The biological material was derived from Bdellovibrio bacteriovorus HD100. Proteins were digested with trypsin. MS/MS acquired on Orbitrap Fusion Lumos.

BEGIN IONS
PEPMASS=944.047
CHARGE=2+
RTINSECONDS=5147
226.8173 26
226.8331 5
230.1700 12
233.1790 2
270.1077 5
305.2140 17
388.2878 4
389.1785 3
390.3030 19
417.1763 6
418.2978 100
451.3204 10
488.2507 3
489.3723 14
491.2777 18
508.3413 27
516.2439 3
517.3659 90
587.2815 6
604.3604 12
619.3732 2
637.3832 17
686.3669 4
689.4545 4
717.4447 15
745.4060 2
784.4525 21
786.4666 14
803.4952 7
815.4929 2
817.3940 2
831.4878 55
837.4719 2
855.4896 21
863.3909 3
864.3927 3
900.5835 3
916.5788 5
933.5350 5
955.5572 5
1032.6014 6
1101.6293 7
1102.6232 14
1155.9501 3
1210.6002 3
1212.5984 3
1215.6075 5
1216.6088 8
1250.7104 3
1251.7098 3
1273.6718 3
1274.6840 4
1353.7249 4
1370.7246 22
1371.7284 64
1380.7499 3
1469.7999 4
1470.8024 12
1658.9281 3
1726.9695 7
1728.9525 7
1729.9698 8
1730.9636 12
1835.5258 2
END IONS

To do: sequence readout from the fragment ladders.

Precursor m/z = 944.047, charge = 2+, neutral mass = 1886.079 Da.

Series: y; read from: C-terminus; start: water plus a proton (19.018):
y1 451.3204: +432.3026 = K(+304.21)
y2 508.3413: +57.0209 = G
y3 637.3832: +129.0419 = E
y4 784.4525: +147.0693 = F
y5 855.4896: +71.0371 = A
y7 1101.6293: +246.1397 = a gap, perhaps F + V
y9 1273.6718: +172.0425 = a gap, perhaps D + G
y10 1370.7246: +97.0528 = P
y11 1469.7999: +99.0753 = V
Last y -> MH+ (whole peptide): 417.29 = L/I with the terminal +304.21

b ladder, starting at 1.007 for a proton, read from the N-terminus:
b1 418.2978: +417.2905 = L/I with the terminal +304.21
b2 517.3659: +99.0681 = V
b(n) 786.4666: +269.1007 = a gap (residues unknown)
b(n) 933.5350: +147.0684 = F
b(n) 1032.6014: +99.0664 = V
b(n) 1250.7104: +218.1090 = a gap, perhaps A + F
The gap from the last b ion to the whole peptide (MH+, less water) is 618.37, which corresponds to a gap, perhaps K(+304.21) + W

Together the steps give (+304.21)-LVP[gap 172.0425]FVAFEGK(+304.21), with each open stretch written as its mass. Each L may be isoleucine.

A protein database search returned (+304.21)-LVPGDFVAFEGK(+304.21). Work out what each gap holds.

- GD: calculated 172.048, observed 172.0425
The peptide's calculated mass is 1886.080 Da.

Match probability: 0.99
Ions assigned: b_1 at 418.2978 | b_2 at 517.3659 | y_2 at 508.3413 | y_10 at 1370.7246 | y_4 at 784.4525 | y_5 at 855.4896 | a_1 at 390.3030 | tag ion at 305.2140 | y_3 at 637.3832 | b_5 at 786.4666 | a_2 at 489.3723 | y_1 at 451.3204 | y_7 at 1101.6293 | internal PGDF at 417.1763 | b_7 at 1032.6014 | internal PGDFVA at 587.2815 | b_6 at 933.5350 | internal PGD at 270.1077 | y_9 iso1 at 1274.6840 | y_11 at 1469.7999 | b_9 iso1 at 1251.7098 | internal PGDFV at 516.2439 | y_9 at 1273.6718 | b_9 at 1250.7104 | y_5-H2O at 837.4719 | y_3-H2O at 619.3732